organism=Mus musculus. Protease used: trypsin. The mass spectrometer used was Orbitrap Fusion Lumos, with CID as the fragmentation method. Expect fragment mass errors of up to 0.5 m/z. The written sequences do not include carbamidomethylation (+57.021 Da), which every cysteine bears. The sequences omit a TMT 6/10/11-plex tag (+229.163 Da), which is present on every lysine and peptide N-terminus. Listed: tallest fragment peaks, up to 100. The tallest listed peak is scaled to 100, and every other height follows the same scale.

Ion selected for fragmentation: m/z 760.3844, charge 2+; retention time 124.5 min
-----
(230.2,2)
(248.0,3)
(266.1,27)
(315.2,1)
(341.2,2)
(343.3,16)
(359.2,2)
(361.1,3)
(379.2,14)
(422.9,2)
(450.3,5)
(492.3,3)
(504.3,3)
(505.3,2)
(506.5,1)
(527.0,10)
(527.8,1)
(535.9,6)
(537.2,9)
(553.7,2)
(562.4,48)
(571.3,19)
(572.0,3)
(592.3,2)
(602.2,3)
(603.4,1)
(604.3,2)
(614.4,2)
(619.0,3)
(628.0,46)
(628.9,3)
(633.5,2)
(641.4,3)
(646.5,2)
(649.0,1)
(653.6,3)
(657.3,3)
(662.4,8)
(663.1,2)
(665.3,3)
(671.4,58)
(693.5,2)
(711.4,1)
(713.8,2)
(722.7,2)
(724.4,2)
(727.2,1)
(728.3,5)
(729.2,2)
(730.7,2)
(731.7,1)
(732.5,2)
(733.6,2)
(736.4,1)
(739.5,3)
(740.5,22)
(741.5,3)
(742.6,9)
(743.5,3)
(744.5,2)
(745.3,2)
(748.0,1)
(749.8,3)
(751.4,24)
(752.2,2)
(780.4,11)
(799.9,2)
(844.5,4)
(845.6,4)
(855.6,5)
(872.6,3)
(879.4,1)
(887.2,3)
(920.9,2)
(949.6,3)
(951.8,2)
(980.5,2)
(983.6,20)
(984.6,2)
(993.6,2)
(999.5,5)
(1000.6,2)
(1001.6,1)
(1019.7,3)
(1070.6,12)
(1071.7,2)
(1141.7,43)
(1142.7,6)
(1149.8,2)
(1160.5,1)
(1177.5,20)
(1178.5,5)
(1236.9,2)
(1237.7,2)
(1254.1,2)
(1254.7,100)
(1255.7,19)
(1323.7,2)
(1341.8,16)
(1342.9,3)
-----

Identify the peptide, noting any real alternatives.
LPSNVDQSALSC (prob. 99%)

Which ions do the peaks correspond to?
b10 at 1254.7 | b9 at 1141.7 | y2 at 266.1 | prec-H2O²⁺ at 751.4 | b5 at 740.5 | y11 at 1177.5 | b7 at 983.6 | b10 iso1 at 1255.7 | b11 at 1341.8 | b1 at 343.3 | y3 at 379.2 | b8 at 1070.6 | y7 at 780.4 | y5 at 537.2 | b9 iso1 at 1142.7 | y4 at 450.3 | b6 at 855.6 | y11 iso1 at 1178.5 | b5 iso1 at 741.5 | y3-H2O at 361.1 | y6 at 665.3 | b11 iso1 at 1342.9 | y2-H2O at 248.0 | b4 at 641.4 | b7 iso1 at 984.6 | b8 iso1 at 1071.7